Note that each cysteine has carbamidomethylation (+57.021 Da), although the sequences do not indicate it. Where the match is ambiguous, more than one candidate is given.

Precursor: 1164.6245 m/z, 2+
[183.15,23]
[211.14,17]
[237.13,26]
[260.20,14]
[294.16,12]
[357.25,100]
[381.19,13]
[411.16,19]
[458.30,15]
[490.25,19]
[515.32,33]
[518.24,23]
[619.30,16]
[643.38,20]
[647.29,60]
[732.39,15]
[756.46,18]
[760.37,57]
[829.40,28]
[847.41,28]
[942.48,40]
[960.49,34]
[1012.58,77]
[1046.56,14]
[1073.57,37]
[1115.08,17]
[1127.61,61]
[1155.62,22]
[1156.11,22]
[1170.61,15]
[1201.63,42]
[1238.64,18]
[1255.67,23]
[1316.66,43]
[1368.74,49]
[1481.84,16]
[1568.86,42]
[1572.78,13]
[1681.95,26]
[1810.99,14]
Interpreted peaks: 183.15 is internal PI-CO, 211.14 is internal PI, 237.13 is b2, 260.20 is y2, 294.16 is b3, 357.25 is y3, 381.19 is b4, 411.16 is internal GSHE, 458.30 is y4, 490.25 is a5, 515.32 is y5, 518.24 is b5, 619.30 is a6, 643.38 is y6, 647.29 is b6, 756.46 is y7, 760.37 is b7, 829.40 is b8-H2O, 847.41 is b8, 942.48 is b9-H2O, 960.49 is b9, 1012.58 is y10, 1046.56 is y20²⁺, 1073.57 is b10, 1115.08 is y21²⁺, 1127.61 is y11, 1155.62 is prec-H2O²⁺, 1156.11 is prec-NH3²⁺, 1201.63 is b11, 1238.64 is y12-NH3, 1255.67 is y12, 1316.66 is b12, 1368.74 is y13, 1481.84 is y14, 1568.86 is y15, 1572.78 is b15, 1681.95 is y16, 1810.99 is y17
Candidate: VHGSHELSILQN(+0.98)GAQLQGTPIK, probability 99%
Calculated monoisotopic mass: 2327.2234 Da | Mass error: +4.8 ppm | Matched intensity: 97% | Backbone bonds with an ion: 18 of 21 | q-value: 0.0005

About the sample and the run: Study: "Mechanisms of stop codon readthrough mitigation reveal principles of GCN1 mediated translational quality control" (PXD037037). The study covers Caenorhabditis elegans and Homo sapiens. Protease: trypsin. Mass spectrometer Q Exactive HF, fragmentation HCD.